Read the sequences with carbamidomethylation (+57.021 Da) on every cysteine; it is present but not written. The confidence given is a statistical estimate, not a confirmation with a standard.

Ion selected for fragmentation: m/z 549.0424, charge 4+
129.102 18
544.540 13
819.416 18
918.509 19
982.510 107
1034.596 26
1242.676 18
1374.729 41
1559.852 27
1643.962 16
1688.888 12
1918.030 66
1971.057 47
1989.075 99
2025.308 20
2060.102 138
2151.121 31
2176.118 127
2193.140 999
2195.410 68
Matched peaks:
819.416  y(8)
1034.596  b(8)
1374.729  b(11)
1559.852  b(13)
1688.888  b(14)
1918.030  b(16)
1989.075  b(17)
2060.102  b(18)
1242.676  b(10)-NH3
1971.057  b(17)-H2O
544.540  prec-H2O++++
2193.140  prec
Best hit: RRRPENPKPQDGKETKAAD
Match confidence: fairly high
PTMs: none
Chemical formula: C90H153N33O31
Share of listed intensity explained: 79%
Bond coverage: 7 of 18
Protein: Y-box-binding protein 1 (YBX1, P67809)
Residues: 289-307

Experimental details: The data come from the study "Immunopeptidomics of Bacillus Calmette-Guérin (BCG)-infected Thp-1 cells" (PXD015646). Undigested sample; no protease applied. Spectra from Orbitrap Fusion Lumos.